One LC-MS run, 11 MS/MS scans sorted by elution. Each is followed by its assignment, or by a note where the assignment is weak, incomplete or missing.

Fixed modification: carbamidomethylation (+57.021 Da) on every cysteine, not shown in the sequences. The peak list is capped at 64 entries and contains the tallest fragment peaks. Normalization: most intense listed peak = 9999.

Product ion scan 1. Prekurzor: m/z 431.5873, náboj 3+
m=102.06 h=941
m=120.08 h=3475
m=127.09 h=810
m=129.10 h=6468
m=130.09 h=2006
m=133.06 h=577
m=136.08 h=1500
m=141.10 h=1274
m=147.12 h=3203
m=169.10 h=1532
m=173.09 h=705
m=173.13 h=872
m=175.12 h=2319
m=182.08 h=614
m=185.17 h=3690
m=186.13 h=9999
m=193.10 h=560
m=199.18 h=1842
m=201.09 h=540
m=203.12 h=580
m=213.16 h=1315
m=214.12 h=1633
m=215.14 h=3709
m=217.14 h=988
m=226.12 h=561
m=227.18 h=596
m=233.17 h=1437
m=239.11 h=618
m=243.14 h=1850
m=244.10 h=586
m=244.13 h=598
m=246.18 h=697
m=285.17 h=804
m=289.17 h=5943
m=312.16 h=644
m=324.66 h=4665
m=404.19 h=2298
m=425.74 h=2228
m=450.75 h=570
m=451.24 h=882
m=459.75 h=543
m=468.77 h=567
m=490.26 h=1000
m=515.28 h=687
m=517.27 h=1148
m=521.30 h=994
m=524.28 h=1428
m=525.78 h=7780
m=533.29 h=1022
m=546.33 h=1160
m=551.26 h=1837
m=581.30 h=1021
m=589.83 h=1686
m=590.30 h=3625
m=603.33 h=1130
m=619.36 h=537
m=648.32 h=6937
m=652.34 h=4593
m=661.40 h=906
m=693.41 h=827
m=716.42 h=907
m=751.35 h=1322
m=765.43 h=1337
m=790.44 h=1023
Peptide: ILEDKFGDKVK with an M+1 precursor (prob. 95%)
Interpreted peaks:
147.12 y1
246.18 y2
546.33 y5
693.41 y6
468.77 y8^2
533.29 y9^2
589.83 y10^2
227.18 b2
129.10 y1-H2O
130.09 y1-NH3
524.28 y9-H2O^2
199.18 a2
102.06 immonium E
120.08 immonium F

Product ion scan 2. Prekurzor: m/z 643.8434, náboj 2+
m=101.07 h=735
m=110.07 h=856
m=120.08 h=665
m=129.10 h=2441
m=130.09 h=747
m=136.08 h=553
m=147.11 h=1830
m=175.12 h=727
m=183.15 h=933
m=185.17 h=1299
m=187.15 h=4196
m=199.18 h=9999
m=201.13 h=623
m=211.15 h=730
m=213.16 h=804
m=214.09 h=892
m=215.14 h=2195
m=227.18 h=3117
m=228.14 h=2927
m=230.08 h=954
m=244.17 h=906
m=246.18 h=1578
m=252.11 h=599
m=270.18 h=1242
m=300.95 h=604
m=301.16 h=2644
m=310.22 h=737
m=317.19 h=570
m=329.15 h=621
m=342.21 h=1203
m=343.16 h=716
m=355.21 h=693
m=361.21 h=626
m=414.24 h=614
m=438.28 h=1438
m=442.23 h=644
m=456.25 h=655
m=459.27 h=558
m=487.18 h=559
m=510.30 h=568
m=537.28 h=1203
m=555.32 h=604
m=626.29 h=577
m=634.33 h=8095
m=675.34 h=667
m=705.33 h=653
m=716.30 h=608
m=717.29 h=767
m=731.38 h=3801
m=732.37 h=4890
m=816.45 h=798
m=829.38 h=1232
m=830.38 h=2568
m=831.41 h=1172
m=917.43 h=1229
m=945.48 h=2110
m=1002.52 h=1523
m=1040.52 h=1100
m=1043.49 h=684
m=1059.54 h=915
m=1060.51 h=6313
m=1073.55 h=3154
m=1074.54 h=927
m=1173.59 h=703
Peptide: IIDNVGGEQN(+0.98)VK (prob. 98%)
Interpreted peaks:
147.11 y1
246.18 y2
361.21 y3
675.34 y6
732.37 y7
945.48 y9
1060.51 y10
1173.59 y11
227.18 b2
342.21 b3
456.25 b4
555.32 b5
129.10 y1-H2O
130.09 y1-NH3
1043.49 y10-NH3
199.18 a2
329.15 internal DNV
343.16 internal IDN
442.23 internal IDNV
101.07 immonium Q

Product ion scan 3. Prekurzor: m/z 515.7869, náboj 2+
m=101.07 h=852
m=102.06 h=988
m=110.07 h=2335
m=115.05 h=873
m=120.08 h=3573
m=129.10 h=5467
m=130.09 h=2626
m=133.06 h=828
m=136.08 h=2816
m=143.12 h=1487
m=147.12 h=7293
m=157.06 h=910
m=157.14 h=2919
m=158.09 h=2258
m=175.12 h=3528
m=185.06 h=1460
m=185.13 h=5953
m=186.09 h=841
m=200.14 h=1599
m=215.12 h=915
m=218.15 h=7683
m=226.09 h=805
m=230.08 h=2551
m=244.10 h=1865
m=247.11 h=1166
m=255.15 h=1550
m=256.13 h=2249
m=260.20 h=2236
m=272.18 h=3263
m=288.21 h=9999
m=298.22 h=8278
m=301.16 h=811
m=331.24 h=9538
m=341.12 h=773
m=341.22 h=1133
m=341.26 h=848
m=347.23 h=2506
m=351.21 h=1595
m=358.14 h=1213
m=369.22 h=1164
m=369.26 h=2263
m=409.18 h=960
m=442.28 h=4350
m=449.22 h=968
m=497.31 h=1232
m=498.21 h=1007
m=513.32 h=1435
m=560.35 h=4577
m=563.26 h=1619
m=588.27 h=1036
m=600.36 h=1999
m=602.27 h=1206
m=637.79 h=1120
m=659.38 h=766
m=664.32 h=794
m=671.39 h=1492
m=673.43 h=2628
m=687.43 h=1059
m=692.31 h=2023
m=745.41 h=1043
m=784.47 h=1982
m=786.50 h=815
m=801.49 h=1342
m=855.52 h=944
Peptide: NN(+0.98)QLTQAIK (prob. 75%); else N(+0.98)NQLTQAIK (prob. 20%)
Localization is not certain.
Interpreted peaks (top candidate):
147.12 y1
260.20 y2
331.24 y3
560.35 y5
673.43 y6
801.49 y7
230.08 b2
358.14 b3
129.10 y1-H2O
130.09 y1-NH3
784.47 y7-NH3
341.12 b3-NH3
101.07 immonium Q

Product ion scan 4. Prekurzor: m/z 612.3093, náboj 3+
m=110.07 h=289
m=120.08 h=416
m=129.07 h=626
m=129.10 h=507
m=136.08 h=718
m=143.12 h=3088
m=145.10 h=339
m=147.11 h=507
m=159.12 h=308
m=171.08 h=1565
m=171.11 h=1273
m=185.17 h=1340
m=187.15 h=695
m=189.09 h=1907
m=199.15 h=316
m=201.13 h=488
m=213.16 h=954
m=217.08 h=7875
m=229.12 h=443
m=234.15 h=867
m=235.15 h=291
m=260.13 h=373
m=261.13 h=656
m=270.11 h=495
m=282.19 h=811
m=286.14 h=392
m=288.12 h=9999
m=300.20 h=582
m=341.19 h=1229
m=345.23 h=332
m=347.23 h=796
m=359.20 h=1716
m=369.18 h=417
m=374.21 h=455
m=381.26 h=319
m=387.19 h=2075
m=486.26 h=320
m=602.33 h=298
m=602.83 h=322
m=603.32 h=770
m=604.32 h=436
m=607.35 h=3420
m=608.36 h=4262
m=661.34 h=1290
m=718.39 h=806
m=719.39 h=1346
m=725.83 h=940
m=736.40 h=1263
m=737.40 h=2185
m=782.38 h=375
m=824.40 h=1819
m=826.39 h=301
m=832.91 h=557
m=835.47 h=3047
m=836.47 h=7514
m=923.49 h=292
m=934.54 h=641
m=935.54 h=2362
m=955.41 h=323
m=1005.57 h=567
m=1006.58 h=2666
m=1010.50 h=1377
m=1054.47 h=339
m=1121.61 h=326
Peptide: GITISTAHVEYETET(+27.99)R (prob. 15%); else GITISTAHVEYET(+27.99)ETR (prob. 15%); else anything else (prob. 70%)
Localization is not certain.
Interpreted peaks (top candidate):
955.41 y7
1054.47 y8
725.83 y12^2
782.38 y13^2
832.91 y14^2
171.11 b2
143.12 a2
110.07 immonium H
136.08 immonium Y

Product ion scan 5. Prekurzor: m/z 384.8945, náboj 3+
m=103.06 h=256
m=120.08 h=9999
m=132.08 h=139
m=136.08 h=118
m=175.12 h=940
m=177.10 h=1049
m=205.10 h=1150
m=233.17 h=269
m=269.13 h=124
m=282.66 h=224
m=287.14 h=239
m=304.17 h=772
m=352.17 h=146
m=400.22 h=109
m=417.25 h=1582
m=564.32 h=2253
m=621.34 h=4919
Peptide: unknown

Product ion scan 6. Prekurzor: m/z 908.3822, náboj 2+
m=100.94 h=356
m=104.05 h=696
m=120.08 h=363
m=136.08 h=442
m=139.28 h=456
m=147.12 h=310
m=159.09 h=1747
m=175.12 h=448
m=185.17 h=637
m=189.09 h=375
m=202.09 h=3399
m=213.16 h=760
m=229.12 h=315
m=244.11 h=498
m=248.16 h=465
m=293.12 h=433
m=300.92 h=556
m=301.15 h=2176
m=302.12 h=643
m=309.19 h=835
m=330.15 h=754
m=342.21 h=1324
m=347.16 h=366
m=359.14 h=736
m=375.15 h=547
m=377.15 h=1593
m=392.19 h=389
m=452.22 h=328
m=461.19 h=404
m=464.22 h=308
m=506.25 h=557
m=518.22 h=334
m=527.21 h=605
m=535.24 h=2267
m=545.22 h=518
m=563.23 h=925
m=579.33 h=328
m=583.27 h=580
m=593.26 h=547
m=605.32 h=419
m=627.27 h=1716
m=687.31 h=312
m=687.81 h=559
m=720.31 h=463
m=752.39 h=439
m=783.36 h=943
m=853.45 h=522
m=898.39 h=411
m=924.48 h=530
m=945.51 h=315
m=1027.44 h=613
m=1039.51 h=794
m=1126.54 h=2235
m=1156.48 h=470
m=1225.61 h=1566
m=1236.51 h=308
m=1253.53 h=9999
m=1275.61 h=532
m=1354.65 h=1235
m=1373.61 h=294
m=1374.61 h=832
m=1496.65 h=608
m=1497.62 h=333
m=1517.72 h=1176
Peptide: STMGWPEEDAEMYNR (prob. 99%)
Interpreted peaks:
175.12 y1
452.22 y3
583.27 y4
783.36 y6
898.39 y7
1027.44 y8
1156.48 y9
1253.53 y10
627.27 y10^2
720.31 y11^2
1496.65 y12
189.09 b2
377.15 b4
563.23 b5
1236.51 y10-NH3
302.12 b3-H2O
359.14 b4-H2O
545.22 b5-H2O
535.24 a5
244.11 internal GW
375.15 internal MGW
104.05 immonium M
136.08 immonium Y
159.09 immonium W

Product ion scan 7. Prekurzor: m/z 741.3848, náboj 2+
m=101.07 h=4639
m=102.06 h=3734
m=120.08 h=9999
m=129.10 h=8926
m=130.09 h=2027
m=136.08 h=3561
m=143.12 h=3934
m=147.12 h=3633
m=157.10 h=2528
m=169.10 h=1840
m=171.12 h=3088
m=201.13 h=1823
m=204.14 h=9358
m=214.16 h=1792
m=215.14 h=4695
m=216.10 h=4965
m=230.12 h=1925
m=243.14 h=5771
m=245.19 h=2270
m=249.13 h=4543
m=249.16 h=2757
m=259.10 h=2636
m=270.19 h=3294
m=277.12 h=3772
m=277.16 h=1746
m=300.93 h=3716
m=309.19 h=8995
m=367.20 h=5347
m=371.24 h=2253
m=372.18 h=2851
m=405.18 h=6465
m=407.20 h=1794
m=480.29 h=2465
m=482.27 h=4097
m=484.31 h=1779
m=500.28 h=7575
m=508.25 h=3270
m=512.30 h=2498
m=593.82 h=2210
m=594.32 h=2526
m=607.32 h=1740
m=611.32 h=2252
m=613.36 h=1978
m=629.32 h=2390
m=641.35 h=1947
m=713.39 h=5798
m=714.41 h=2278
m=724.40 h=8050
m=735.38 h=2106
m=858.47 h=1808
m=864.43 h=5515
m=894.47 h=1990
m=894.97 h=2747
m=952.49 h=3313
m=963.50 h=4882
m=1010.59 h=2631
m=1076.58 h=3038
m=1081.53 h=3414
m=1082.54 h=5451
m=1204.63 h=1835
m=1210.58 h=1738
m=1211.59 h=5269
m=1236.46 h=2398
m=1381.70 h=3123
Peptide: FEQLVEQVTMEK with an M+1 precursor (prob. 99%)
Interpreted peaks:
147.12 y1
407.20 y3
508.25 y4
607.32 y5
735.38 y6
864.43 y7
963.50 y8
1076.58 y9
1204.63 y10
277.12 b2
405.18 b3
129.10 y1-H2O
130.09 y1-NH3
593.82 y10-H2O^2
249.13 a2
101.07 immonium Q
102.06 immonium E
120.08 immonium F
594.32 y10-H2O^2 iso1

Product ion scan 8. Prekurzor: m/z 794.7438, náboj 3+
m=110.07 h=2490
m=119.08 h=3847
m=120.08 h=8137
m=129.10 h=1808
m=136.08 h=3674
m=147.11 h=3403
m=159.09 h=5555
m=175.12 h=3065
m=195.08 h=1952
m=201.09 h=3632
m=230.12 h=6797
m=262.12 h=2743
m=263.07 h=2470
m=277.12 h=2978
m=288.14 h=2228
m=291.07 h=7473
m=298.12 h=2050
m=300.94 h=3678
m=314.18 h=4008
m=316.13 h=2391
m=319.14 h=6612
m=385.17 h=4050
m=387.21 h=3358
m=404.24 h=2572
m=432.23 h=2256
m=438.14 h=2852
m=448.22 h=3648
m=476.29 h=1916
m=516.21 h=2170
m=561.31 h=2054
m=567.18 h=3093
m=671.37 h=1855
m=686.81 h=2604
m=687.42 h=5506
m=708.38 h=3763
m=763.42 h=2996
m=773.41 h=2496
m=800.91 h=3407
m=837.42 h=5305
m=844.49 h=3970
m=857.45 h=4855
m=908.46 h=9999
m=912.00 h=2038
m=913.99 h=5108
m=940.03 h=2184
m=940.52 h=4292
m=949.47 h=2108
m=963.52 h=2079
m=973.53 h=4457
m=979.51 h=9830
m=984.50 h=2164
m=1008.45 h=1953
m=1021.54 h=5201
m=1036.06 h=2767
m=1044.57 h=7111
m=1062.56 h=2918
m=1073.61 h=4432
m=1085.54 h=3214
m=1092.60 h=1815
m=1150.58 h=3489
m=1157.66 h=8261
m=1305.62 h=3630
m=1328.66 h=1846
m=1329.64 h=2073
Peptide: TQFTYLEGLTTYFYTNYKK with an M+1 precursor (prob. 30%); else anything else (prob. 70%)
Interpreted peaks:
147.11 y1
1328.66 y10
230.12 b2
120.08 immonium F
136.08 immonium Y

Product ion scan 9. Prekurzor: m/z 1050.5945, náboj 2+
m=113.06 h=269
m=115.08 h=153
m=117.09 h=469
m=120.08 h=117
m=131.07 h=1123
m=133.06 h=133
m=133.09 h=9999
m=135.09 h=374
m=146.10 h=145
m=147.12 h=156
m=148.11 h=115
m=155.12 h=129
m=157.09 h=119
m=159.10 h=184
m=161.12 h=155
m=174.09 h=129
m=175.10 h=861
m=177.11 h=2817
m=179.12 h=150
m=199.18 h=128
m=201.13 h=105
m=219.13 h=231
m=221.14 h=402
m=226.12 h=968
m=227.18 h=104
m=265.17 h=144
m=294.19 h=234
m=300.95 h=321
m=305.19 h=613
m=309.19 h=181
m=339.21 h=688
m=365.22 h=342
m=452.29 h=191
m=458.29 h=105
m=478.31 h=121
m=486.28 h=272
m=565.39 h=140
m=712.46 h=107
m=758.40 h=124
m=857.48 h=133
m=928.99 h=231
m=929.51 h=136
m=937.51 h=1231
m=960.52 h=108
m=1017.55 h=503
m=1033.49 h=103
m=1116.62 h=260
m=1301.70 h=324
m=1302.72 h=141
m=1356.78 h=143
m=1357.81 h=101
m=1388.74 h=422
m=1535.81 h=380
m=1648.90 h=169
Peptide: LLPQLFSGQVSQN(-17.03)GGLIAFK (prob. 50%); else LLPQLFSGQVSQ(-17.03)NGGLIAFK (prob. 25%); else anything else (prob. 25%)
Localization is not certain.
Interpreted peaks (top candidate):
147.12 y1
294.19 y2
365.22 y3
478.31 y4
1017.55 y10
1116.62 y11
1301.70 y13
1388.74 y14
1535.81 y15
1648.90 y16
937.51 y18^2
227.18 b2
452.29 b4
565.39 b5
712.46 b6
928.99 y18-NH3^2
199.18 a2
120.08 immonium F

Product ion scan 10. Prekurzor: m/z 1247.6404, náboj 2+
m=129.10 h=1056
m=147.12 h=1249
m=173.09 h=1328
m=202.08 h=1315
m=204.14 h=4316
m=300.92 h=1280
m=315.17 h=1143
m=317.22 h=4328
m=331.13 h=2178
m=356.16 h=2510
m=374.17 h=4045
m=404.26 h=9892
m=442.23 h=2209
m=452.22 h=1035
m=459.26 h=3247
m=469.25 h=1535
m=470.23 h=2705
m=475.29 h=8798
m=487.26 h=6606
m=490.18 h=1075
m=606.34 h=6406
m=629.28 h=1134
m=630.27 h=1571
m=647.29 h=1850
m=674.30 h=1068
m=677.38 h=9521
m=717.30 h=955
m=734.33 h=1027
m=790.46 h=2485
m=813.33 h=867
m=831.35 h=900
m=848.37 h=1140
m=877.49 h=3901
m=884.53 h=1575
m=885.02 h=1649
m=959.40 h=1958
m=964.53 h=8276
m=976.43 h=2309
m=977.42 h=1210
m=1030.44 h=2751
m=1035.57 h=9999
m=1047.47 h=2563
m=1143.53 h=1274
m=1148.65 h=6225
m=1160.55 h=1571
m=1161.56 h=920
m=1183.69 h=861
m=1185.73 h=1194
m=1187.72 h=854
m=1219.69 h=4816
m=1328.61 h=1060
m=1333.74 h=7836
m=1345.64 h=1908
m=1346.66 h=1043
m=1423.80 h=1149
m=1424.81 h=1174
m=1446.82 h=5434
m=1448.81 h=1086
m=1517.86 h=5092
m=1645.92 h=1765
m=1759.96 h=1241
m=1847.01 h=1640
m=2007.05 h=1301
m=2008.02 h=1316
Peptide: ATSNICSNQALNALASSIAMASLGK with an M+1 precursor (prob. 99%)
Interpreted peaks:
147.12 y1
204.14 y2
317.22 y3
404.26 y4
475.29 y5
606.34 y6
677.38 y7
790.46 y8
877.49 y9
964.53 y10
1035.57 y11
1148.65 y12
1219.69 y13
1333.74 y14
1446.82 y15
1517.86 y16
1645.92 y17
1759.96 y18
1847.01 y19
173.09 b2
374.17 b4
487.26 b5
647.29 b6
734.33 b7
848.37 b8
976.43 b9
1047.47 b10
1160.55 b11
1345.64 b13
129.10 y1-H2O
356.16 b4-H2O
469.25 b5-H2O
470.23 b5-NH3
629.28 b6-H2O
630.27 b6-NH3
717.30 b7-NH3
959.40 b9-NH3
1030.44 b10-NH3
1143.53 b11-NH3
1328.61 b13-NH3
459.26 a5
202.08 internal SN
315.17 internal SNI
490.18 internal CSNQ

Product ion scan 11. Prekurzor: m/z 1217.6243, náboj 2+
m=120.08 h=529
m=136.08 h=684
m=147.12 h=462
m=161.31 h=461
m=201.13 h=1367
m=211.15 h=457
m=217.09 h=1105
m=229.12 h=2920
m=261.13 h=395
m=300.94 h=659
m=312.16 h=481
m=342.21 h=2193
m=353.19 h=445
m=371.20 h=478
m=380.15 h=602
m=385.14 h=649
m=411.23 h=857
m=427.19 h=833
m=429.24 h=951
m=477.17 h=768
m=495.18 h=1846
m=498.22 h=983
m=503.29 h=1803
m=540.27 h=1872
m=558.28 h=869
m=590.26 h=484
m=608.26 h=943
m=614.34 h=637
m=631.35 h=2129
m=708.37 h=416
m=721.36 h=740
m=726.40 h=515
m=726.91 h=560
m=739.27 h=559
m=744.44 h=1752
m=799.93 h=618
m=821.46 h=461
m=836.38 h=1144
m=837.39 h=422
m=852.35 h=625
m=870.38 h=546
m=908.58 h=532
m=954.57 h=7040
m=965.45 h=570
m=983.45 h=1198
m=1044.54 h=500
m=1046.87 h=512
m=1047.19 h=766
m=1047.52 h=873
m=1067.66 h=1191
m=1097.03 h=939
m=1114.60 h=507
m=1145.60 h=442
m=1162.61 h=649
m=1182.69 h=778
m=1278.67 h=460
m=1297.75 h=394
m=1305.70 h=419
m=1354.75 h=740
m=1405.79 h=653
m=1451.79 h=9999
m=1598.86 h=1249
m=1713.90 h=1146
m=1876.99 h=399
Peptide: DLLSEYDFPGDDIPIIQGS(+27.99)ALK (prob. 85%); else anything else (prob. 15%)
Interpreted peaks:
147.12 y1
503.29 y5
631.35 y6
744.44 y7
954.57 y9
1067.66 y10
1182.69 y11
1354.75 y13
1451.79 y14
726.40 y14^2
1598.86 y15
799.93 y15^2
1713.90 y16
229.12 b2
342.21 b3
429.24 b4
558.28 b5
836.38 b7
983.45 b8
411.23 b4-H2O
540.27 b5-H2O
201.13 a2
211.15 internal IP
217.09 internal SE
380.15 internal SEY
385.14 internal PGDD
495.18 internal SEYD
498.22 internal PGDDI
120.08 immonium F
136.08 immonium Y
726.91 y14^2 iso1

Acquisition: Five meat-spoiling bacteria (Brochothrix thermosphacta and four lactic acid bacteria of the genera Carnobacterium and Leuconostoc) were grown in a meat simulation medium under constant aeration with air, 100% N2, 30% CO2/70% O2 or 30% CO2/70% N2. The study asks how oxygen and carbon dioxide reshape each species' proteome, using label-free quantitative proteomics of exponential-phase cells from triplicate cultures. Sample details: material: bacterial cells; medium: meat simulation medium; time: exponential growth phase. Cleavage enzyme: trypsin. Which instrument and fragmentation? Q Exactive HF-X and HCD.